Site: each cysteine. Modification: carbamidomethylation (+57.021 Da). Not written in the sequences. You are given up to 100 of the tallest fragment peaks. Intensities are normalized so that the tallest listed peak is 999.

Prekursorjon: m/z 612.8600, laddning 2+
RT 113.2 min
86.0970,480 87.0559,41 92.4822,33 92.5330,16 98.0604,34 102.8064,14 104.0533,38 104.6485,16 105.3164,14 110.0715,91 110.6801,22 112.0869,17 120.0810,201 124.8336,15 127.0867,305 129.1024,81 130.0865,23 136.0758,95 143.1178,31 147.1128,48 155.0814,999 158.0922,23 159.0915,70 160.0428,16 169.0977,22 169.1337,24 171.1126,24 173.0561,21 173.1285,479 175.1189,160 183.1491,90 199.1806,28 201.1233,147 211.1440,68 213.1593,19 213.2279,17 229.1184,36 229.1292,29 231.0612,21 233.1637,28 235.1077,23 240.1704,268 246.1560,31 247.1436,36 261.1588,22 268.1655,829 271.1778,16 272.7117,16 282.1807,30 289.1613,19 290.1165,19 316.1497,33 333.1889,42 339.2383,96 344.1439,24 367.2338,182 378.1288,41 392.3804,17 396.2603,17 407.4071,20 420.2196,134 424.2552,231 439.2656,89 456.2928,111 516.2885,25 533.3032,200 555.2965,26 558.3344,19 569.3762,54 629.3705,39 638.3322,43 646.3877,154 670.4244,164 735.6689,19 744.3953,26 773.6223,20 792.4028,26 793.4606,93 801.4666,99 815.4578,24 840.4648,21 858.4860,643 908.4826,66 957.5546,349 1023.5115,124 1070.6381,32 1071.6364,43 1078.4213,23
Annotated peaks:
| m/z | ion |
|---|---|
| 175.1189 | y1+ |
| 246.1560 | y2+ |
| 858.4860 | y8+ |
| 957.5546 | y9+ |
| 1070.6381 | y10+ |
| 155.0814 | b2+ |
| 268.1655 | b3+ |
| 367.2338 | b4+ |
| 158.0922 | y1-NH3+ |
| 229.1292 | y2-NH3+ |
| 127.0867 | a2+ |
| 240.1704 | a3+ |
| 339.2383 | a4+ |
| 173.1285 | internal-SL-CO |
| 183.1491 | internal-PL-CO |
| 201.1233 | internal-SL |
| 211.1440 | internal-PL |
| 213.1593 | internal-LV |
| 424.2552 | internal-PLVN |
| 86.0970 | L/I immonium |
| 87.0559 | N immonium |
| 112.0869 | R-NH3 immonium |
Matches:
1. GPLVNASLRAAR (likely)

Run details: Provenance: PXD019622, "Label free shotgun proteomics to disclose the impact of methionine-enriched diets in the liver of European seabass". Sample: Dicentrarchus labrax. Enzymatic digestion was performed using trypsin. Instrument: Q Exactive.